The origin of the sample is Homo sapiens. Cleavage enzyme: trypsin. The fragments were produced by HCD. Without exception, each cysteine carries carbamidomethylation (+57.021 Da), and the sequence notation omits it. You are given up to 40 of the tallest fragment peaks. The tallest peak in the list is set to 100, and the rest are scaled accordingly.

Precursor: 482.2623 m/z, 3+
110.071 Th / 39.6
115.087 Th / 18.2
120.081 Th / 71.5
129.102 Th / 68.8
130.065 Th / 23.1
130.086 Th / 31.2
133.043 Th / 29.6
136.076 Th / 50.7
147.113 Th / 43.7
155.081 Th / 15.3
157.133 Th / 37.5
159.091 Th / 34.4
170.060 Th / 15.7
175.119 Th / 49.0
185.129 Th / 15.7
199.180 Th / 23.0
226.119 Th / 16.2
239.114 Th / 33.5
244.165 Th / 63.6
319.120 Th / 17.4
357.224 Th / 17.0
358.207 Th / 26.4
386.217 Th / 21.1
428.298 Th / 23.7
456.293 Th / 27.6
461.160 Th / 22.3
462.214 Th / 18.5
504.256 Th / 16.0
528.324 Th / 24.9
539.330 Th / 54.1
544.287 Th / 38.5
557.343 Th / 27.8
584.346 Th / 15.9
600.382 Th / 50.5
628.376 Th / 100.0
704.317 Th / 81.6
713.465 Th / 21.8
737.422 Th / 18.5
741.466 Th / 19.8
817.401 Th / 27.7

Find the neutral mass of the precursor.
Neutral mass: 1443.765 Da; formula: (m/z − 1.00728) × 3.

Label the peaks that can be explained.
mz,ion
147.113,y1
244.165,y2
358.207,y3
544.287,y4
704.317,y5
817.401,y6
357.224,b3
456.293,b4
557.343,b5
628.376,b6
741.466,b7
129.102,y1-H2O
130.086,y1-NH3
539.330,b5-H2O
428.298,a4
600.382,a6
713.465,a7
157.133,int. AL-CO
185.129,int. AL
461.160,int. CWN
133.043,immonium C(cam)
159.091,immonium W

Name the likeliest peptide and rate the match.
1) RLSVTALCWNPK (prob. 0.99)

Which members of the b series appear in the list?
b3, b4, b5, b6 and b7.

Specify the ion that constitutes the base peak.
What appears at m/z 628.376 is b6, namely the first 6 residues (RLSVTA), charge 1+.